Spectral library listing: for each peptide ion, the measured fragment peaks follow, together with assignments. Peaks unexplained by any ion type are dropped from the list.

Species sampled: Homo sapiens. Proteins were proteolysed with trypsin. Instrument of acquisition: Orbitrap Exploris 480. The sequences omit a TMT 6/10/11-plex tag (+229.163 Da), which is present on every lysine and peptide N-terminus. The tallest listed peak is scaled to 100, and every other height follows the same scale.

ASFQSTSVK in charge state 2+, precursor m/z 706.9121
120.081 12 imm. F
230.170 100 cleaved tag
273.212 22 a(1)
301.207 22 b(1)
360.244 8 a(2)
376.275 28 y(1)
388.239 24 b(2)
475.344 8 y(2)
507.313 14 a(3)
535.307 14 b(3)
562.376 13 y(3)
635.371 11 a(4)
663.365 22 b(4)
663.426 9 y(4)
722.405 5 a(5)
750.394 7 b(5)
823.448 6 a(6)
833.437 5 b(6)-H2O
851.446 11 b(6)
878.516 7 y(6)
910.478 7 a(7)
920.465 10 b(7)-H2O
938.476 12 b(7)
1112.613 7 y(8)
Estimated confidence: confident